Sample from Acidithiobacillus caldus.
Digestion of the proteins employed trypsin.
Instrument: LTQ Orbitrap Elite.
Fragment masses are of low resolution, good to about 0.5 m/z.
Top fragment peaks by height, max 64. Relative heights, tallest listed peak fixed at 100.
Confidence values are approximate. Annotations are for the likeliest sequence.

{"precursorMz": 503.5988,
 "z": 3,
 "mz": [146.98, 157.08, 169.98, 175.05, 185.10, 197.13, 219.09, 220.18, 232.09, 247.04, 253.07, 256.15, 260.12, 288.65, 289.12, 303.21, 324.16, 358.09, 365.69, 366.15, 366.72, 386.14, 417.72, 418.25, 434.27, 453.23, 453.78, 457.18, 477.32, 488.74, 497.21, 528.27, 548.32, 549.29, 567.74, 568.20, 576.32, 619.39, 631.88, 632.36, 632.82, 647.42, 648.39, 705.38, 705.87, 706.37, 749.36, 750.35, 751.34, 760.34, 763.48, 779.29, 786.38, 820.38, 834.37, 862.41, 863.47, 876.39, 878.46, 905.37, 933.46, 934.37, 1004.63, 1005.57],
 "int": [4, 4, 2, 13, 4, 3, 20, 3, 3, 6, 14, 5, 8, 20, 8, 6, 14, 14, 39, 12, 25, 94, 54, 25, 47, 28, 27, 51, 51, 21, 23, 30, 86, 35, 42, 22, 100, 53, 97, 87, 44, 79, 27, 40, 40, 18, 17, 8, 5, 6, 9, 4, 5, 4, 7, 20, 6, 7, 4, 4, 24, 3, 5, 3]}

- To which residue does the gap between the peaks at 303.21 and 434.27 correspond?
  A difference of 131.06 is observed; it matches methionine (M), residue mass 131.04.

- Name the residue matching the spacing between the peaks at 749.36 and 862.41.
  Observed 113.05, residue mass 113.08, matched to leucine or isoleucine (L/I).

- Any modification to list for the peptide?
  Yes, it bears carbamidomethylation on C5.

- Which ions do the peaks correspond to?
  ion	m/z
y1+	175.05
y2+	303.21
y3+	434.27
y4++	253.07
y5+	576.32
y5++	288.65
y6+	647.42
y6++	324.16
y7+	760.34
y11++	631.88
y12++	705.38
b2+	247.04
b6+	749.36
b7+	862.41
b8+	933.46
b9+	1004.63
y1-H2O+	157.08
b6-H2O++	366.15
a2+	219.09
y6+ isotope	648.39
b6+ isotope	750.35
b7+ isotope	863.47
b8+ isotope	934.37
b9+ isotope	1005.57

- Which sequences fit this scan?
  VFGRC(cam)ELAAAMKR
Certainty: 99%
Next best: none close

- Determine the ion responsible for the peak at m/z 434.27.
  The peak at m/z 434.27 is assigned to y3+, which represents the last 3 residues (MKR), charge 1+.

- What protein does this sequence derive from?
  Lysozyme C (LYZ, P00698, Gallus gallus), residues 20 to 32.

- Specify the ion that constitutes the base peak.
  That peak, m/z 576.32, is y5+: the last 5 residues (AAMKR), charge 1+.